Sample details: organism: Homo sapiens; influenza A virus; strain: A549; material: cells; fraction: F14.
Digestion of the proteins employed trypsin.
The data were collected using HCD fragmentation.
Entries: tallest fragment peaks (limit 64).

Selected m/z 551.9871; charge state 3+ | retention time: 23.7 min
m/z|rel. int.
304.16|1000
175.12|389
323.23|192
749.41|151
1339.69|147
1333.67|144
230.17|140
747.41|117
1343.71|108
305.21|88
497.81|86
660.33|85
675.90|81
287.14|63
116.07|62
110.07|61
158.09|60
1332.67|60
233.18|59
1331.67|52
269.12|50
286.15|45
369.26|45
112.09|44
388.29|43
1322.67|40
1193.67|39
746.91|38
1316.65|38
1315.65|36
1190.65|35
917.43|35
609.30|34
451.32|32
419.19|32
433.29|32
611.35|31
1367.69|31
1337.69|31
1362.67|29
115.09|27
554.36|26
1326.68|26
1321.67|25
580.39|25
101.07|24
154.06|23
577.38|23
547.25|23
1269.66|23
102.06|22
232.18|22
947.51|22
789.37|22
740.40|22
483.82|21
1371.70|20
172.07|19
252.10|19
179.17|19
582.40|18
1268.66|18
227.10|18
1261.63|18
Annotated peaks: 175.12 [y1]; 304.16 [y2]; 419.19 [y3]; 547.25 [y4]; 660.33 [y5]; 789.37 [y6]; 917.43 [y7]; 369.26 [b1^2+]; 433.29 [b2^2+]; 497.81 [b3^2+]; 554.36 [b4^2+]; 675.90 [b6^2+]; 158.09 [y1-17]; 286.15 [y2-18]; 287.14 [y2-17]; 101.07 [imm(Q)]; 102.06 [imm(E)]; 112.09 [imm(R-17)]; 305.21 [whole tag]
Proposed peptide: (tmtpro)-K(tmtpro)QELQDER
Confidence: 99%
Modifications: a TMTpro tag on the N-terminus and a TMTpro tag on K1
Calculated mass: 1652.9343 Da
Precursor mass error: +3.1 ppm
Explained intensity: 50%
Backbone bonds with an ion: 7 of 7
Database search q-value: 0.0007
Protein match: Rho-associated protein kinase 2 (ROCK2, O75116)
Residues: 901-908
Organism: Homo sapiens